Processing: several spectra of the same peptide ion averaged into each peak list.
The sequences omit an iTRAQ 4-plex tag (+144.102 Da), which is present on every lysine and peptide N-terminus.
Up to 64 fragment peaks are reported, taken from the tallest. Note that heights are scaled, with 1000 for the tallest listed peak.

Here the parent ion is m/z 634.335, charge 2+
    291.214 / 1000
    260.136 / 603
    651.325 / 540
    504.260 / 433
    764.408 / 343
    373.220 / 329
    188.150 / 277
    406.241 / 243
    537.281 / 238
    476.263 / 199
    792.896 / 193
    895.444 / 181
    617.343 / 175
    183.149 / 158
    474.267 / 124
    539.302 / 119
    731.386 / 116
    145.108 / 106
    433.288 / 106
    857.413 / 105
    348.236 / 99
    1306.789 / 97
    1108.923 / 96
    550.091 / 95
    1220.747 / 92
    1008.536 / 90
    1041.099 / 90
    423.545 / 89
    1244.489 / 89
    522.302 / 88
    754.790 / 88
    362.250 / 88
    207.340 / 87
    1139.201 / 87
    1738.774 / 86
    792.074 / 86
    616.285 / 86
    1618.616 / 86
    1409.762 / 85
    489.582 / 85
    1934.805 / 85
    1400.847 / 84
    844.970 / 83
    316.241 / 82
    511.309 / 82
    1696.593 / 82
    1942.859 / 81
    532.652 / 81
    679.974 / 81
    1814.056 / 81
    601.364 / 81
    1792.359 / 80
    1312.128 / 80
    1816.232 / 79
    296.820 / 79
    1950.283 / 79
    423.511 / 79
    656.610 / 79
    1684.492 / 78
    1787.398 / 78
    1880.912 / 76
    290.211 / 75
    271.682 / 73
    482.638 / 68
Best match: DIMLNMDK (0.99)
Calculated monoisotopic mass: 1266.6556 Da; Explained intensity: 50%
Explained peaks:
291.21: y1
406.24: y2
537.28: y3
651.33: y4
764.41: y5
895.44: y6
1008.54: y7
260.14: b1
373.22: b2
504.26: b3
617.34: b4
731.39: b5
476.26: a3
145.11: tag ion

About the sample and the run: The sample was obtained from Plasmodium falciparum. Fragmentation used: HCD.